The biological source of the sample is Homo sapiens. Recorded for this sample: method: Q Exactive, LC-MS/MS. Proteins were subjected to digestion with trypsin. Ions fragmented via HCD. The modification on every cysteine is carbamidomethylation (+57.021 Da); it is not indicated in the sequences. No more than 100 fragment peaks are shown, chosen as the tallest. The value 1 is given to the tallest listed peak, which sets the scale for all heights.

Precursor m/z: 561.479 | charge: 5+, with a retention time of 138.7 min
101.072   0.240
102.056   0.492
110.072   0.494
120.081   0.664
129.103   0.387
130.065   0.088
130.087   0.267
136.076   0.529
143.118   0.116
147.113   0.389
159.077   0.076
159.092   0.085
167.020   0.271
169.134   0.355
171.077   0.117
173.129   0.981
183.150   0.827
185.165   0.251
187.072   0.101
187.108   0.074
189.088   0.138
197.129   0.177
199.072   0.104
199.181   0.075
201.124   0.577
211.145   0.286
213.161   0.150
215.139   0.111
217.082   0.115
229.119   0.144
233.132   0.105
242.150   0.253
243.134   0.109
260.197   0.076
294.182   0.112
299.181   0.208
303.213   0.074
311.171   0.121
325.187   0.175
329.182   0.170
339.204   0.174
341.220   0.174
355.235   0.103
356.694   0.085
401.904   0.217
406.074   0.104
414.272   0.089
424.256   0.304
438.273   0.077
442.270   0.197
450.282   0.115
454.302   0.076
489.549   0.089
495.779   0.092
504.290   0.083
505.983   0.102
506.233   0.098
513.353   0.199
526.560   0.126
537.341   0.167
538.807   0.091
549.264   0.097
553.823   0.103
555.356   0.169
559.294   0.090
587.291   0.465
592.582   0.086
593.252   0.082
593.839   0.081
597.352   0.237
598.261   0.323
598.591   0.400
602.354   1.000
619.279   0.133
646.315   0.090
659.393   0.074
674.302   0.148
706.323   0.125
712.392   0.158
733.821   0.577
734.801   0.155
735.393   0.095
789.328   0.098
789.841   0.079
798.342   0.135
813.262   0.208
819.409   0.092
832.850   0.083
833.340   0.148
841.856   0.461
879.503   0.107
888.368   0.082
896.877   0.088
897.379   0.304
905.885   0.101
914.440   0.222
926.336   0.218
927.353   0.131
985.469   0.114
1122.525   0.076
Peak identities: Q immonium (101.072), E immonium (102.056), H immonium (110.072), F immonium (120.081), y1-H2O (129.103), y1-NH3 (130.087), y1 (147.113), a2 (173.129), b2 (201.124), internal AGI (242.150), y4++ (299.181), y2 (303.213), b4-H2O (311.171), b4 (329.182), internal PIQ (339.204), internal VAGI (341.220), internal AGII (355.235), y5++ (356.694), a5 (414.272), b5-H2O (424.256), b5 (442.270), y3 (450.282), y13+++ (489.549), b6-H2O (537.341), b6 (555.356), y4 (597.352), y10++ (619.279), y18+++ (674.302), y13++ (733.821), y14-H2O++ (789.328), y14++ (798.342), y15-H2O++ (832.850), y15-NH3++ (833.340), y15++ (841.856), y16-H2O++ (896.877), y16-NH3++ (897.379), y16++ (905.885), y7 (914.440), y8 (985.469), y9 (1122.525)
Likeliest peptide: TVAGIIVEPIQSEGGDN[Deamidated]HASDDFFRK
Certainty: 0.99
PTMs: deamidation on N17
Molecular formula: C122H187N33O43
Species: Homo sapiens